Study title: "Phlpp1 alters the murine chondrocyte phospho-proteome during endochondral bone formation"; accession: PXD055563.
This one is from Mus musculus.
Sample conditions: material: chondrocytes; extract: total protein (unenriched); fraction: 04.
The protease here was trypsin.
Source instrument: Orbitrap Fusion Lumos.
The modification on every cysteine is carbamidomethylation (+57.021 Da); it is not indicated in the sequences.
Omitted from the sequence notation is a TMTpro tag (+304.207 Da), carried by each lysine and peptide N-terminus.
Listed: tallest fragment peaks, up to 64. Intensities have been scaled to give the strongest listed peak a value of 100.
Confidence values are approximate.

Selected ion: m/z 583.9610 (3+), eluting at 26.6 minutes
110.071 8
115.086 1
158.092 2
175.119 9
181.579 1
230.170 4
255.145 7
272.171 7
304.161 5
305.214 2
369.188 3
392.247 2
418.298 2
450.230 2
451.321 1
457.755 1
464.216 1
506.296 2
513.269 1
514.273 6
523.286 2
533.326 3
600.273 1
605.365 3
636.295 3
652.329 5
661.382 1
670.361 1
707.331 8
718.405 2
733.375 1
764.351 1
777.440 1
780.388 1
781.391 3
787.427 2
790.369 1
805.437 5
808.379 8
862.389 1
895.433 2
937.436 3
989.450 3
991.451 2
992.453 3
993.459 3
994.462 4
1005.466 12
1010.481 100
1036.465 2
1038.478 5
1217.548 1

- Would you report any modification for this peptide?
  Modifications to report: none.

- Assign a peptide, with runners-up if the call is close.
  IDQGSHTAGESSTR (confidence 99%)

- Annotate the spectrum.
  110.071 = imm. H; 158.092 = y1-NH3; 175.119 = y1; 305.214 = tag ion; 418.298 = b1; 450.230 = y4; 464.216 = y9-H2O++; 513.269 = b7-H2O++; 533.326 = b2; 600.273 = y12-H2O++; 636.295 = y6; 661.382 = b3; 707.331 = y7; 718.405 = b4; 777.440 = a5; 787.427 = b5-H2O; 790.369 = y8-H2O; 805.437 = b5; 808.379 = y8; 1217.548 = y12